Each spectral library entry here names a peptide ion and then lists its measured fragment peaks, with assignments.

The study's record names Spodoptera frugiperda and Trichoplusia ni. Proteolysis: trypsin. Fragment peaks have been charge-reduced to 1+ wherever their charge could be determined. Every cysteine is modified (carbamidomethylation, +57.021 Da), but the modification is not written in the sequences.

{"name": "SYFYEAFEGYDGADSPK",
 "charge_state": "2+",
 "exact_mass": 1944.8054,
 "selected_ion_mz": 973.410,
 "msms": {"110.0716": 60,"120.0810": [935, "imm F"],"129.1023": [131, "y1-H2O"],"130.0862": [57, "y1-NH3"],"136.0757": [588, "imm Y"],"147.1129": [171, "y1"],"155.0816": 15,"157.0981": [19, "int(SP-CO)"],"169.0974": 16,"175.1189": 64,"178.0867": 30,"185.0924": [32, "int(SP)"],"186.1241": 39,"187.0719": [29, "int(EG)"],"191.1180": [46, "int(AF-CO)"],"197.1292": 15,"201.0873": [39, "int(EA)"],"201.1232": 15,"211.1441": 31,"213.0872": 29,"214.1193": 13,"216.0966": 20,"217.0820": 28,"219.1137": [56, "int(AF)"],"223.1077": [830, "a2"],"226.1549": [102, "y2-H2O"],"230.0768": 44,"240.1343": 14,"244.0925": [34, "int(DGA)"],"244.1655": [413, "y2"],"249.1237": [37, "int(FE-CO)"],"251.1027": [999, "b2"],"251.1498": 61,"265.1185": [91, "int(YE-CO)"],"277.1174": [113, "int(FE)"],"283.1439": [516, "int(YF-CO)"],"293.1131": [269, "int(YE)"],"304.1300": 37,"307.1425": 33,"311.1389": [352, "int(YF)"],"331.1977": [454, "y3"],"334.1389": [47, "int(FEG)"],"335.1227": 62,"348.1548": [65, "int(EAF)"],"353.1487": 183,"359.1180": [66, "int(DGAD)"],"362.1335": 98,"364.1502": [185, "int(YEA)"],"380.1607": [147, "b3-H2O"],"398.1714": [449, "b3"],"398.2194": 82,"428.2159": [45, "y4-H2O"],"429.1843": 30,"433.1730": 35,"440.1817": [163, "int(FYE)"],"446.1524": 41,"446.2248": [124, "y4"],"451.1931": 29,"453.3454": 34,"474.2012": [38, "int(YFY)"],"482.1930": 30,"504.1702": 15,"509.2054": 33,"511.2185": [65, "int(FYEA)"],"516.2122": 33,"517.2654": [76, "y5"],"522.1818": 24,"527.2091": 27,"543.2230": [41, "b4-H2O"],"556.2711": [64, "y6-H2O"],"574.2830": [654, "y6"],"579.2090": 13,"579.3606": 233,"580.2394": 33,"612.2324": 15,"618.2928": 74,"629.2635": 15,"644.2756": 14,"645.2535": 13,"666.2397": 23,"671.2981": [39, "y7-H2O"],"672.2758": 70,"689.3110": [448, "y7"],"743.3025": [24, "b6-H2O"],"761.3126": [15, "b6"],"777.2635": 13,"852.3730": [120, "y8"],"891.3771": [57, "y9-H2O"],"909.3939": [615, "y9"],"926.3495": 13,"1020.4323": [126, "y10-H2O"],"1037.4584": 14,"1038.4344": [340, "y10"],"1185.5052": [392, "y11"],"1238.5413": [33, "y12-H2O"],"1256.5411": [383, "y12"],"1367.5850": [37, "y13-H2O"],"1368.5684": [15, "y13-NH3"],"1385.5874": [152, "y13"],"1548.6583": [88, "y14"]}}
Est. probability: 0.99

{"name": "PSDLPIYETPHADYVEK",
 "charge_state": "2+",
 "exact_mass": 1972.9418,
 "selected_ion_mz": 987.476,
 "msms": {"110.0713": [34, "imm H"],"120.0808": 32,"129.1023": [60, "y1-H2O"],"130.0862": [40, "y1-NH3"],"136.0755": [62, "imm Y"],"147.0763": 24,"147.1129": [71, "y1"],"171.1129": 22,"175.1190": 126,"183.1129": 38,"183.1497": 43,"185.0919": [63, "b2"],"187.1075": 56,"201.1234": 441,"211.1441": 46,"212.1024": 34,"213.0872": 57,"215.1385": 27,"221.1284": 29,"226.1188": 35,"228.1339": 45,"229.1184": 229,"230.1159": 34,"235.1194": 24,"240.0970": 23,"240.1344": 26,"242.1493": 23,"244.1292": 45,"249.1229": 44,"258.1466": [54, "y2-H2O"],"261.1557": 41,"272.1236": [46, "a3"],"276.1549": [67, "y2"],"282.1083": [71, "b3-H2O"],"300.1192": [488, "b3"],"300.1497": 28,"312.1525": 25,"313.1870": 22,"320.1599": 45,"341.1810": 42,"343.1598": 86,"359.1559": 46,"359.1950": 38,"374.2131": 24,"376.1840": 52,"385.2083": [190, "a4"],"387.1887": 43,"397.1702": 44,"400.1447": 29,"413.2036": [128, "b4"],"426.1993": 25,"450.2491": 42,"481.2027": 30,"499.2110": 59,"510.2571": [43, "b5"],"515.2456": 36,"516.2341": 27,"517.2253": 39,"521.2803": 42,"533.2585": 61,"538.2864": [32, "y4"],"594.2863": 28,"604.2977": [23, "int(PIYET)"],"612.2994": 90,"627.2924": 65,"635.3246": 166,"638.2955": 34,"644.2949": 76,"661.3141": [80, "b12²⁺"],"732.3523": 187,"734.3960": 246,"849.4185": 88,"862.4088": 29,"879.4186": 240,"924.4711": 34,"929.4460": 25,"944.4994": 28,"946.4736": 999,"958.4647": [163, "y8"],"969.4699": 78,"1024.4763": 32,"1026.4637": 74,"1042.4830": [440, "y9-NH3"],"1060.5094": 147,"1060.5177": 96,"1095.5082": 35,"1155.5656": 142,"1173.5972": 38,"1184.5710": 26,"1188.5491": [54, "y10"],"1241.5844": 31,"1256.6141": 40,"1286.6122": 27,"1288.6270": 890,"1313.6353": 105,"1351.6066": [53, "y11"],"1400.6727": 71,"1464.6892": [22, "y12"],"1561.7531": [198, "y13"],"1671.7834": 461}}
Est. probability: 0.99

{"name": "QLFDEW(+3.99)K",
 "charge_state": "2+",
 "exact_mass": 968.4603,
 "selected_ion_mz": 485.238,
 "msms": {"110.0715": 29,"118.0653": 10,"120.0809": [323, "imm F"],"127.0503": 27,"129.0659": 43,"129.1023": [77, "y1-H2O"],"130.0863": [70, "y1-NH3"],"136.0756": 16,"141.0658": 18,"143.1178": 38,"145.0607": 23,"146.0599": 40,"147.1127": [95, "y1"],"154.1589": 22,"163.0865": 20,"166.0613": 10,"169.1336": 14,"171.1128": 19,"173.0558": 14,"173.1285": 19,"175.1191": 20,"183.0553": 14,"183.1128": 19,"185.1284": 13,"185.1648": 15,"187.1439": 14,"191.0815": 11,"196.1444": 144,"197.1286": 140,"199.1804": 131,"201.1232": 93,"213.1233": 96,"213.1567": 15,"214.1548": [72, "a2"],"217.0813": 20,"224.1392": [71, "b2-H2O"],"225.1228": [14, "b2-NH3"],"226.1183": 22,"227.1752": 65,"230.1496": 42,"235.1073": 20,"240.1341": 213,"245.0765": 48,"258.1447": 999,"263.1024": 53,"267.2428": 33,"272.1714": 31,"284.1974": 30,"295.2380": 18,"302.1129": 30,"319.1764": [42, "y2-H2O"],"320.1237": 13,"325.2230": 21,"326.2063": 69,"337.1873": [84, "y2"],"343.2336": 303,"353.2183": 42,"371.2299": 149,"373.2057": 17,"392.1451": [16, "int(FDE)"],"435.1502": [11, "int(DEW(+3.99))"],"439.2915": 12,"448.2189": [70, "y3-H2O"],"456.3181": 14,"466.2313": [37, "y3"],"538.2726": 18,"581.2575": [95, "y4"],"615.2756": [16, "b5-H2O"],"632.2999": 15,"701.3353": 24,"728.3239": [86, "y5"],"777.3564": 14,"814.4196": 13,"927.5020": 14,"951.4550": 37}}
Est. probability: 0.90

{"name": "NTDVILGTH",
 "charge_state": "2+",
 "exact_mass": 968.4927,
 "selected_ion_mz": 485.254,
 "msms": {"110.0714": [309, "imm H"],"111.0554": 40,"120.0808": 56,"126.0549": 52,"127.0865": 14,"129.0658": 111,"129.1022": 104,"130.0861": 57,"133.0606": 16,"136.0755": 55,"141.0657": [16, "int(GT-H2O)"],"141.1018": 12,"143.0813": 240,"143.1176": [18, "int(LG-CO)"],"147.1125": 85,"153.0654": 33,"154.0499": 13,"155.0446": 13,"155.0816": 10,"156.0765": [999, "y1"],"157.1331": 13,"159.0763": [25, "int(GT)"],"169.1331": 20,"170.0920": 33,"171.0761": 249,"171.1114": [17, "int(LG)"],"175.1188": 78,"181.0605": 36,"183.1493": 14,"185.1645": [42, "int(VI-CO)"],"187.1073": [48, "int(DV-CO)"],"188.1026": [318, "a2"],"189.0866": [29, "int(TD-CO)"],"195.0892": 12,"196.0711": 20,"197.1277": 19,"198.0870": [97, "b2-H2O"],"199.0710": [132, "b2-NH3"],"199.1066": 12,"199.1801": [46, "int(IL-CO)"],"204.1337": 11,"211.1438": 16,"213.1592": [40, "int(VI)"],"215.1022": [90, "int(DV)"],"215.1358": 16,"216.0974": [409, "b2"],"217.0813": [70, "int(TD)"],"227.0667": 30,"227.1020": 60,"227.1749": [46, "int(IL)"],"228.1338": 11,"233.1308": 20,"235.0823": 56,"239.1134": [115, "y2-H2O"],"241.1306": 25,"242.1129": 33,"243.1346": 10,"252.1091": 64,"253.0450": 45,"257.1235": [215, "y2"],"260.1963": 49,"296.1346": [85, "y3-H2O"],"298.1395": 37,"313.1134": [91, "b3-H2O"],"314.0985": [82, "b3-NH3"],"314.1449": [456, "y3"],"326.1339": 46,"328.1860": [93, "int(DVI)"],"331.1239": [123, "b3"],"365.1898": 21,"367.1580": 22,"371.2297": 15,"384.1831": 14,"385.1664": 27,"402.1981": [17, "a4"],"409.2173": [119, "y4-H2O"],"412.1808": [23, "b4-H2O"],"413.1646": [30, "b4-NH3"],"427.2292": [406, "y4"],"430.1918": [31, "b4"],"437.2106": 21,"439.2173": 19,"467.2944": 11,"468.2521": 12,"478.2774": 11,"480.2401": 22,"522.3027": [48, "y5-H2O"],"540.3131": [230, "y5"],"621.3760": [20, "y6-H2O"],"639.3819": [91, "y6"],"711.3493": 10,"727.3387": 13,"734.3935": 12,"736.3950": [24, "y7-H2O"],"754.4072": [84, "y7"],"834.4186": 12,"855.4361": 11,"865.4375": 20,"888.4529": 13,"906.4670": 43}}
Est. probability: 0.99